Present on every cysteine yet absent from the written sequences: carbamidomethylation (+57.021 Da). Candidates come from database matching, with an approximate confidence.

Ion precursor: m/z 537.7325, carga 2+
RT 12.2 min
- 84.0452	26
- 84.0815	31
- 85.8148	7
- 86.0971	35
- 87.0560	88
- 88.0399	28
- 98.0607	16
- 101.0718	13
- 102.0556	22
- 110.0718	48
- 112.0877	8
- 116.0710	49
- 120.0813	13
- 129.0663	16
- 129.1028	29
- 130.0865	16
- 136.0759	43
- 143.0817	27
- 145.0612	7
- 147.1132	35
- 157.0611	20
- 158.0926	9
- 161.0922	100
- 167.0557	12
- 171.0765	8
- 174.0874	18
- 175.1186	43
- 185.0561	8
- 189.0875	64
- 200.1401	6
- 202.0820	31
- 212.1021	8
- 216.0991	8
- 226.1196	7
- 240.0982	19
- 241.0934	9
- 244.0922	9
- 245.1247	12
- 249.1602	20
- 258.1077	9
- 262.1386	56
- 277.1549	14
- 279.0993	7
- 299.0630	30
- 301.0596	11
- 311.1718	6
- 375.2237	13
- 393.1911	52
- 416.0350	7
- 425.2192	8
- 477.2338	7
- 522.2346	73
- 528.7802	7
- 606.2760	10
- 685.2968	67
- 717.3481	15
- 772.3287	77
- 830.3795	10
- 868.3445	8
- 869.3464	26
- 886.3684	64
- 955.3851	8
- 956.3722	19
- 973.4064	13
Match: TSNSYEMSR
Est. probability: 99%
Next best: n/a
Modified residues: none | Theoretical neutral mass: 1073.4448 Da | Intensity explained: 55% | Backbone bonds with an ion: 7 of 8 | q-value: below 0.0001 | Observed mass: 1073.450 Da
Identified fragments:
84.05: immonium E-H2O
87.06: immonium N
102.06: immonium E
112.09: immonium R-NH3
136.08: immonium Y
158.09: y1-NH3
161.09: a2
171.08: b2-H2O
174.09: int(SN-CO)
175.12: y1
189.09: b2
202.08: int(SN)
245.12: y2-NH3
393.19: y3
522.23: y4
685.30: y5
772.33: y6
869.35: y7-NH3
886.37: y7
955.39: y8-H2O
956.37: y8-NH3
973.41: y8

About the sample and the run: The proteins had been digested by trypsin. Fragmentation method: HCD.